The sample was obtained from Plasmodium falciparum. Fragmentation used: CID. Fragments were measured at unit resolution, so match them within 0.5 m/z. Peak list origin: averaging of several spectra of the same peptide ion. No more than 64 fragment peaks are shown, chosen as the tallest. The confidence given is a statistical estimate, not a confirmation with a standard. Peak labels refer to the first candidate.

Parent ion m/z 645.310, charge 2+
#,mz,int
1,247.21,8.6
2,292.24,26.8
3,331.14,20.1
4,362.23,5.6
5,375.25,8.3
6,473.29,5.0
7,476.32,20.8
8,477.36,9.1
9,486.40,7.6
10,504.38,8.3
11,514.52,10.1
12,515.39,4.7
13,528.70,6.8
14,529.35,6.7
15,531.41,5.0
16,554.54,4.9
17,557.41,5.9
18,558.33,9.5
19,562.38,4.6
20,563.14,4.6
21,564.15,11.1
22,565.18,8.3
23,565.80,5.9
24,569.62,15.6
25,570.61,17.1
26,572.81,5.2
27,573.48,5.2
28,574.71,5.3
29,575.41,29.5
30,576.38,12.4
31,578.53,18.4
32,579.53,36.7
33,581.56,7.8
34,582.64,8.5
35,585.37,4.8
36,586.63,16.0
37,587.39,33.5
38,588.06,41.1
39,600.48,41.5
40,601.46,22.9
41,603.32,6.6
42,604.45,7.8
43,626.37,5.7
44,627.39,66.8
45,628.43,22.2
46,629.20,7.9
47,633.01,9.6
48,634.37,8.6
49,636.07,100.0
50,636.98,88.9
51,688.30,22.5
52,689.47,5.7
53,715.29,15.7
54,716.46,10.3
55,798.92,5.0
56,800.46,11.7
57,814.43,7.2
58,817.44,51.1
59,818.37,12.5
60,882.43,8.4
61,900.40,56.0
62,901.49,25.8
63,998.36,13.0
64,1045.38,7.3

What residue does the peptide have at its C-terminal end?
Lysine, i.e. K.

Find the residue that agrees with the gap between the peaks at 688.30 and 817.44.
The step is 129.14; glutamate (E) has residue mass 129.04 and matches it.

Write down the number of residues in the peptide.
Number of residues: 10.

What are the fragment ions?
{"292.24": "b2", "362.23": "y3", "375.25": "b3-H3PO4", "473.29": "b3", "476.32": "y4", "477.36": "y4 13C", "504.38": "b4-H3PO4", "557.41": "y5-H2O", "558.33": "y5-NH3", "575.41": "y5", "576.38": "y5 13C", "585.37": "b4-NH3", "636.07": "prec-H2O++", "688.30": "y6", "689.47": "y6 13C", "715.29": "b5", "800.46": "y7-NH3", "814.43": "b6", "817.44": "y7", "818.37": "y7 13C", "900.40": "y8-H3PO4", "901.49": "y8-H3PO4 13C", "998.36": "y8", "1045.38": "b9-H3PO4"}

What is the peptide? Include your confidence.
YKT[+79.9663]EIVNNTK - almost certain